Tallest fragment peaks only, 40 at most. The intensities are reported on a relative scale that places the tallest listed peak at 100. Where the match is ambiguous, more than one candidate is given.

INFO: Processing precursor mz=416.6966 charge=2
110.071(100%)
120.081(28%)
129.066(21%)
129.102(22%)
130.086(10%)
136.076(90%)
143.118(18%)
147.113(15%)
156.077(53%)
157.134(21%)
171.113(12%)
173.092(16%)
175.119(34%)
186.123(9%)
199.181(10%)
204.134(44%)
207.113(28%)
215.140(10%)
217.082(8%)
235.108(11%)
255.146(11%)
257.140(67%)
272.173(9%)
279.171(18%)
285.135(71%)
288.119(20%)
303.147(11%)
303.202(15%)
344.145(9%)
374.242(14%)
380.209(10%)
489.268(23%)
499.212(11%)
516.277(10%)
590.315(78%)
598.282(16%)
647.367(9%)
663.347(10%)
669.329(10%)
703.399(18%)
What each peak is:
imm. H: 110.071
imm. Y: 136.076
y1+: 156.077
a2+: 207.113
y5+: 598.282
y4+: 499.212
b2+: 235.108
y2+: 255.146
y6+: 669.329
VDE internal: 344.145
Proposed peptides: {"YAVDEVH": "medium, 80%", "something else": "very low, 20%"}
Observed mass: 831.379 Da

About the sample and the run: The analysed material came from Danio rerio. Sample conditions: material: gut; genotype: wild type. Proteins were proteolysed with trypsin. MS/MS on Orbitrap Exploris 480, fragmentation by HCD.